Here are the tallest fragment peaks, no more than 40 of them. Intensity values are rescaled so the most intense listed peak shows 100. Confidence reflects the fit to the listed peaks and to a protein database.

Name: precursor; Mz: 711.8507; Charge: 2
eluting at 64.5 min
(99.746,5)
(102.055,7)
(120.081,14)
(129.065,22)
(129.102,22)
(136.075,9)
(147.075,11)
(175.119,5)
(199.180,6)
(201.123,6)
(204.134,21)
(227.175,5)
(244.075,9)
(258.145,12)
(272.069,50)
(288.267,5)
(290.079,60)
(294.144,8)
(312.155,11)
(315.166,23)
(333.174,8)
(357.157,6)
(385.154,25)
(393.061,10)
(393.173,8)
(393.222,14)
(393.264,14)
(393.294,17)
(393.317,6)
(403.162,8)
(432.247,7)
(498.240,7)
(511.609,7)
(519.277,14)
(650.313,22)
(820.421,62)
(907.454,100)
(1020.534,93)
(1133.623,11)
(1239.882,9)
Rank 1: EC(cam)ILSGLMSVEGK
Est. probability: 0.99
PTMs: carbamidomethylation on C2 | Chemical formula: C59H103N15O21S2 | Monoisotopic mass: 1421.6894 Da | Bond coverage: 9 of 12 | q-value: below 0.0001 | From protein: Rab GDP dissociation inhibitor (G4VC25) | Organism: Schistosoma mansoni | Residues the ladder does not order: E1-C2, G6-L7, G12-K13
Matched peaks: {"204.13": "y2", "333.17": "y3", "432.25": "y4", "519.28": "y5", "650.31": "y6", "820.42": "y8", "907.45": "y9", "1020.53": "y10", "1133.62": "y11", "290.08": "b2", "403.16": "b3", "129.10": "y1-H2O", "315.17": "y3-H2O", "272.07": "b2-H2O", "385.15": "b3-H2O", "498.24": "b4-H2O", "102.06": "a1", "199.18": "int. IL-CO", "201.12": "int. LS", "227.18": "int. IL", "258.15": "int. LSG"}

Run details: The sample was prepared from Schistosoma mansoni. Recorded for this sample: material: esophageal fragment of adult worm; time: adult, 45 days after mouse infection. For digestion, trypsin was used. Instrument for these spectra: Q Exactive HF.